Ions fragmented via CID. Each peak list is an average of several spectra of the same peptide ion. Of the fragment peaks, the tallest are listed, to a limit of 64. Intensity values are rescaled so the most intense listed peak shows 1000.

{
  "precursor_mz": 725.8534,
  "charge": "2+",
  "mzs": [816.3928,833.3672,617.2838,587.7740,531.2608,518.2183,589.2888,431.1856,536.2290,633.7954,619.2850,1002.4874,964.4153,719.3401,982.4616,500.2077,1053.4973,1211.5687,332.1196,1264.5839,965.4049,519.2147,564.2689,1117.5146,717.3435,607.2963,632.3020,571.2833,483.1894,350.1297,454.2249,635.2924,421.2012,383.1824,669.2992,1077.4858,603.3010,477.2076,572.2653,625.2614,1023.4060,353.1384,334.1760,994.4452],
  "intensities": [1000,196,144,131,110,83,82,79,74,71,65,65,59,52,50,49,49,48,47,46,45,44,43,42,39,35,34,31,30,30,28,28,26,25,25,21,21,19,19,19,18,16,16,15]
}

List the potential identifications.
* SVFDSVPSTPMQR (very high, 99%)

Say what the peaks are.
332.1196: int FDS-H2O | 334.1760: b3 | 350.1297: int FDS | 383.1824: int PSTP | 431.1856: b4-H2O | 518.2183: b5-H2O | 519.2147: b5-H2O 13C | 531.2608: y4 | 536.2290: b5 | 607.2963: a6 | 617.2838: b6-H2O | 632.3020: y5 | 635.2924: b6 | 719.3401: y6 | 816.3928: y7 | 1002.4874: y9 | 1117.5146: y10 | 1264.5839: y11

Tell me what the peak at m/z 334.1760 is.
m/z 334.1760 corresponds to b3, i.e. the first 3 residues (SVF), charge 1+.

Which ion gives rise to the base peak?
You are looking at y7 at m/z 816.3928, which corresponds to the last 7 residues (PSTPMQR), charge 1+.